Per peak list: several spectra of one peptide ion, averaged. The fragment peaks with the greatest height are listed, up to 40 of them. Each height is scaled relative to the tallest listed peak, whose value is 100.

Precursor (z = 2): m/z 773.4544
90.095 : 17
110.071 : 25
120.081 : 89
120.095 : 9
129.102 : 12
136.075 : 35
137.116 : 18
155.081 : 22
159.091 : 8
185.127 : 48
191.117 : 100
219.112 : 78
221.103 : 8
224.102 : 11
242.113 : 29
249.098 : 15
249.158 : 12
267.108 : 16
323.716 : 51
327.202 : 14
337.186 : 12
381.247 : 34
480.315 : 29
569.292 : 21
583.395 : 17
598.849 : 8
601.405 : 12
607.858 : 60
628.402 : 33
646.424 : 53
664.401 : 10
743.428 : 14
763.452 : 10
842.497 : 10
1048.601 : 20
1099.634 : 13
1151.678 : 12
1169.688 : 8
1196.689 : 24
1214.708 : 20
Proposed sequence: AFLPGSLVDVR(+10)PVR(+10)
Estimated probability: 90%
Modified residues: a heavy SILAC label on R11 and a heavy SILAC label on R14
Chemical formula: C58[13C]12H116N12[15N]8O18
Taxon: Escherichia coli
Explained peaks: 120.08 (Imm-F); 155.08 (internal PG); 185.13 (y1); 191.12 (a2); 219.11 (b2); 224.10 (internal PGS-H2O); 242.11 (internal PGS); 381.25 (y3); 569.29 (internal PGSLVD); 598.85 (y11-H2O^2+); 607.86 (y11^2+); 646.42 (y5); 664.40 (y12^2+); 1196.69 (y11-H2O); 1214.71 (y11)

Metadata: The sample was sourced from Escherichia coli. The experiment used HCD for fragmentation.